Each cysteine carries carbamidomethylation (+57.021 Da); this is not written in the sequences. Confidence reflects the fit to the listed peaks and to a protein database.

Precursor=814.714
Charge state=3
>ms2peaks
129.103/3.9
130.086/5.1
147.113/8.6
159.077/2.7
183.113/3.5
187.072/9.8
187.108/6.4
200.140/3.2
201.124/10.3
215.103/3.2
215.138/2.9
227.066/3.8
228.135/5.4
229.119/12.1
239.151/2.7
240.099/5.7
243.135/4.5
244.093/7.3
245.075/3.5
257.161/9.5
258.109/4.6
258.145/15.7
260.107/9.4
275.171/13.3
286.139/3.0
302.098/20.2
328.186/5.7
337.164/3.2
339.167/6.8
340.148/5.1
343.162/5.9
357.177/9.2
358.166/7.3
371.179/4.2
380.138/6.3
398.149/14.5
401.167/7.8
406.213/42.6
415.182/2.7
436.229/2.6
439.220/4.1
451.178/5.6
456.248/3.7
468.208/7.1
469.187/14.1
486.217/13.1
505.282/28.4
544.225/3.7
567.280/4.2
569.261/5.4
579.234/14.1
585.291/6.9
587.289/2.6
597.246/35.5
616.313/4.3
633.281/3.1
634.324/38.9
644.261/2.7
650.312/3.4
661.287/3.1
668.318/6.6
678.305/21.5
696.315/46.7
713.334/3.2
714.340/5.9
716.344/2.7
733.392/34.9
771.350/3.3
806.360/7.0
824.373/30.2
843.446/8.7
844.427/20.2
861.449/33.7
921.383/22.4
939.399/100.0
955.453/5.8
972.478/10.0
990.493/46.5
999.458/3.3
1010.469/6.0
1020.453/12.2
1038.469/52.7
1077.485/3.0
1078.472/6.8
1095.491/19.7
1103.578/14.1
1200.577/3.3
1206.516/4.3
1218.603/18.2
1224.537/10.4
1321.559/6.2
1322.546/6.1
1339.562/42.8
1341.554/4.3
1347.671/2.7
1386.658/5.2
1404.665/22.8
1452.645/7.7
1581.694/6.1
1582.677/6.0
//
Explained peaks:
- 129.103: y1-H2O
- 130.086: y1-NH3
- 147.113: y1
- 159.077: int GE-CO
- 187.072: int GE
- 187.108: int DV-CO
- 200.140: int QV-CO
- 201.124: int DL-CO
- 215.103: int DV
- 215.138: int LE-CO
- 227.066: int ED-H2O
- 228.135: int QV
- 229.119: int DL
- 240.099: int EQ-H2O
- 243.135: int LE
- 244.093: int QD
- 245.075: int ED
- 257.161: y2-H2O
- 258.109: int EQ
- 258.145: y2-NH3
- 260.107: int MQ
- 275.171: y2
- 286.139: int VGE
- 302.098: int GED
- 328.186: int VEV
- 337.164: int HAQ
- 339.167: int EQV-H2O
- 340.148: b6-NH3++
- 343.162: int VQD
- 357.177: int EQV
- 380.138: b3-H2O
- 398.149: b3
- 401.167: int DVGE
- 406.213: y3
- 415.182: int GEDL
- 436.229: int HAQV
- 451.178: b4-H2O
- 456.248: int QVEV
- 469.187: b4
- 486.217: int DLEQ
- 505.282: y4
- 579.234: b5-H2O
- 597.246: b5
- 616.313: y5-H2O
- 634.324: y5
- 668.318: a6
- 678.305: b6-H2O
- 696.315: b6
- 733.392: y6
- 806.360: b7-H2O
- 824.373: b7
- 843.446: y7-H2O
- 844.427: y7-NH3
- 861.449: y7
- 921.383: b8-H2O
- 939.399: b8
- 972.478: y8-H2O
- 990.493: y8
- 1010.469: a9
- 1020.453: b9-H2O
- 1038.469: b9
- 1077.485: b10-H2O
- 1078.472: b10-NH3
- 1095.491: b10
- 1103.578: y9
- 1206.516: b11-H2O
- 1218.603: y10
- 1224.537: b11
- 1321.559: b12-H2O
- 1322.546: b12-NH3
- 1339.562: b12
- 1386.658: y12-H2O
- 1404.665: y12
- 1452.645: b13
- 1581.694: b14
Call: EMHAQVQDVGEDLEQVEVMQK
P(correct): 0.99
Mods: none | Chemical formula: C101H164N28O38S2 | Matched intensity: 91% | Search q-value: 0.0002

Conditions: Species listed for the study: Spodoptera frugiperda and Trichoplusia ni. Conditions of this sample: strain: High Five; material: cells; extract: tryptic peptides, high pH reversed-phase prefractionated; method: MaxQuant Andromeda peak list, HCD FTMS. Proteolysis was carried out with trypsin. These are deconvoluted peaks, so an ion of higher charge, the precursor included, can appear at its 1+ m/z.